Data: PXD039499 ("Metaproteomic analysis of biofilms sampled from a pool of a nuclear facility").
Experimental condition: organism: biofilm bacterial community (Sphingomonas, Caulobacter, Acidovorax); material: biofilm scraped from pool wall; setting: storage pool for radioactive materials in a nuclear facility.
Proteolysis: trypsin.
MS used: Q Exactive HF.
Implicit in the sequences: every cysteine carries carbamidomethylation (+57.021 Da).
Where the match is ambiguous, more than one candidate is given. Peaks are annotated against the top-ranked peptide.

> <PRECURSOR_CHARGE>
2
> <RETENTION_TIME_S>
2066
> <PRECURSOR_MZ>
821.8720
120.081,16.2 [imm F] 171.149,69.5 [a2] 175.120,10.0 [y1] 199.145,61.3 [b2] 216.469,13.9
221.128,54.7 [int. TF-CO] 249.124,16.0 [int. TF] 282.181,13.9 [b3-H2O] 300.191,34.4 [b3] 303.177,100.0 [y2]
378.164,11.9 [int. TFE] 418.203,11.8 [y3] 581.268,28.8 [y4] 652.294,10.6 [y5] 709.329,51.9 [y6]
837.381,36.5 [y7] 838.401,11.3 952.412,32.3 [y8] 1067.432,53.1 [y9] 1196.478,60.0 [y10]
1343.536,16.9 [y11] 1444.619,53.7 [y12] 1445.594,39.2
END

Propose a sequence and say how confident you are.
* VVTFEDDQGAYDQR | 99%

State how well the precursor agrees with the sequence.
Calculated m/z 821.8708 implies an error of +1.4 ppm.